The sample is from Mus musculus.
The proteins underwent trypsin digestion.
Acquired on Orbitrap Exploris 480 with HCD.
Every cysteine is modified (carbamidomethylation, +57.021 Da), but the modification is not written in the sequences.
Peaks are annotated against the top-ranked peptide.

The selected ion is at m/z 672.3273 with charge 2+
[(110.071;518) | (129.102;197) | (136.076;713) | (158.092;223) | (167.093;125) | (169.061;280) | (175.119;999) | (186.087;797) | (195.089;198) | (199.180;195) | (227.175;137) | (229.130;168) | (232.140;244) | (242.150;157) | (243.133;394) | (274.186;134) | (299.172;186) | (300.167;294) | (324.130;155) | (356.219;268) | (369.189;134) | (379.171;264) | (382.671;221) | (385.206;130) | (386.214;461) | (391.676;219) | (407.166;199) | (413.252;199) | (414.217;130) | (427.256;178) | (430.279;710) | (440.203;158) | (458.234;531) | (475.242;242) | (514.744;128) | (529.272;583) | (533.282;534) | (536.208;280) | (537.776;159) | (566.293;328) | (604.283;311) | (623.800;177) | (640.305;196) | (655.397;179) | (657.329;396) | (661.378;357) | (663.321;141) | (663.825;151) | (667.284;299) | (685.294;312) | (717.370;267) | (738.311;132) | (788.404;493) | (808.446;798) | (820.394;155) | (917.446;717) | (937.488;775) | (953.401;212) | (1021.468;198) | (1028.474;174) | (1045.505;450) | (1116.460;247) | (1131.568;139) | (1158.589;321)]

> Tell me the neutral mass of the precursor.
1342.640 Da, where the mass equals 2 times (m/z − 1.00728).

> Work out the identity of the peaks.
110.071 (H immonium) | 158.092 (y1-NH3) | 175.119 (y1) | 324.130 (int(GHE)) | 369.189 (y3-NH3) | 379.171 (a4) | 386.214 (y3) | 407.166 (b4) | 533.282 (y4) | 536.208 (b5) | 537.776 (y8++) | 566.293 (y9++) | 623.800 (y10++) | 661.378 (y5) | 663.321 (p-H2O++) | 663.825 (p-H2O++ iso1) | 808.446 (y6) | 937.488 (y7) | 1131.568 (y9)

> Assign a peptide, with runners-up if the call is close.
PDGHEFKFPNR
Match confidence: firm
Other possibilities: nothing close

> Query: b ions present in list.
b4 and b5.

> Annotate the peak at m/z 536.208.
m/z 536.208 is b5: the first 5 residues (PDGHE), charge 1+.

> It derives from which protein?
Galectin-1 (Lgals1, P16045), residues 102 to 112.

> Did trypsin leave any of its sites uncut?
The peptide has 1, after K7.